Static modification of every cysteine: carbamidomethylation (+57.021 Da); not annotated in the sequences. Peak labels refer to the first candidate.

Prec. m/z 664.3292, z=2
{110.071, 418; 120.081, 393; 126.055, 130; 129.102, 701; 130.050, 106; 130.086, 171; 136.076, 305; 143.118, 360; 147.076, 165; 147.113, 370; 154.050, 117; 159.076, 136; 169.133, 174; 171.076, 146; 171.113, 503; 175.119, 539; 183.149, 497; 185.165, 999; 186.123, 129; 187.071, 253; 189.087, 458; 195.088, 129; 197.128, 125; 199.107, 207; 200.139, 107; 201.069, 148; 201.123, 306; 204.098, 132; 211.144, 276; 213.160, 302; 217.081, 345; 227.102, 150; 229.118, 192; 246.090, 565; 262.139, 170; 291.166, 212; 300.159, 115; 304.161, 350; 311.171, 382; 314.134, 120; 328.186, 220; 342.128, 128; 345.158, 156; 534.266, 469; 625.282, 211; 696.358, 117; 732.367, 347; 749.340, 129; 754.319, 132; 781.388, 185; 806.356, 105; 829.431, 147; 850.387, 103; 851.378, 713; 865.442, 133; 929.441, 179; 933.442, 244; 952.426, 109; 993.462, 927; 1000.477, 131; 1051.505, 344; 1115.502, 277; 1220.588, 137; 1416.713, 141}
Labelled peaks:
120.081	immonium F
129.102	y1-H2O
130.086	y1-NH3
147.113	y1
185.165	a2
213.160	b2
328.186	b3
865.442	y8-CH4SO
929.441	y8
1000.477	y9
1051.505	y10-CH4SO
1115.502	y10
Match: VLDASNM[Oxidation]FTSVK
P(correct): 0.90
Modifications: oxidation on M7
Elemental formula: C57H94N14O20S
Bonds covered: 4 of 11
Precursor neutral mass: 1326.644 Da
Order not shown by the fragments: V1-L2, S5-V11

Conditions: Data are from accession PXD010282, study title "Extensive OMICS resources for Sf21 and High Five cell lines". The study covers Spodoptera frugiperda and Trichoplusia ni. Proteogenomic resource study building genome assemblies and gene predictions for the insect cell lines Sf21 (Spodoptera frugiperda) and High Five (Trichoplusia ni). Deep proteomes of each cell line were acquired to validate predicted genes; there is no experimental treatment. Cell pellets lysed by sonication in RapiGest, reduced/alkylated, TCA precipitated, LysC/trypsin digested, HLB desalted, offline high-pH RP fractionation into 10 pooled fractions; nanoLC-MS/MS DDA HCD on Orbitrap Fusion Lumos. Recorded for this sample: strain: Sf21; material: cells; extract: tryptic peptides, high pH reversed-phase prefractionated; method: MaxQuant Andromeda peak list, HCD FTMS. The digestion used trypsin. Fragments with a clear isotope pattern were recalculated as singly charged ions.